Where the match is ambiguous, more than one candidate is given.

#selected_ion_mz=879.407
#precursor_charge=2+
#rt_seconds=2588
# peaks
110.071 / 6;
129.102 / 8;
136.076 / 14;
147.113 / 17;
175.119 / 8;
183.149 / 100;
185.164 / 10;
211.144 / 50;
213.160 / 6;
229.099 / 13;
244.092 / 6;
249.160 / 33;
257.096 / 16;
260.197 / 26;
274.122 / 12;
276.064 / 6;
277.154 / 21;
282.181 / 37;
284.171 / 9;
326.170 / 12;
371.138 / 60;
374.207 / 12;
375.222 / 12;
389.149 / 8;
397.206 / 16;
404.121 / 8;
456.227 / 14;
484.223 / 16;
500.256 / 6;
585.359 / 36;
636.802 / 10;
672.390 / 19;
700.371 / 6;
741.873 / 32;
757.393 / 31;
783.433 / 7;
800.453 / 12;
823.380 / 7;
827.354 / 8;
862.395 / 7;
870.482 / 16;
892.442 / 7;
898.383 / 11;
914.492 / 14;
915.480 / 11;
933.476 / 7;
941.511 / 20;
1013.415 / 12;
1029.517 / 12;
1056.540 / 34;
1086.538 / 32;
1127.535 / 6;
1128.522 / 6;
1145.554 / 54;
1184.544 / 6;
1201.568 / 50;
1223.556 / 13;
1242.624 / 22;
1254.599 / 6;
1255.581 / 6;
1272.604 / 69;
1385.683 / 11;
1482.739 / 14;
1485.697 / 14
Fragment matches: {"147.113": "y1", "284.171": "y2", "933.476": "y8", "1145.554": "y10", "257.096": "b2", "371.138": "b3", "484.223": "b4", "129.102": "y1-H2O", "1127.535": "y10-H2O", "1128.522": "y10-NH3", "229.099": "a2", "456.227": "a4", "110.071": "immonium H", "136.076": "immonium Y"}
Possible peptides:
* C(pyrocam)INLEPDNATTYVHK 0.75
Precursor neutral mass: 1756.799 Da

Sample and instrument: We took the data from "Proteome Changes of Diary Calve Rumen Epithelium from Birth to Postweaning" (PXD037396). organism=Bos taurus. Sample conditions: strain: Holstein; material: rumen epithelium. Proteolysis: trypsin. MS2 spectra: HCD, acquired on Q Exactive HF.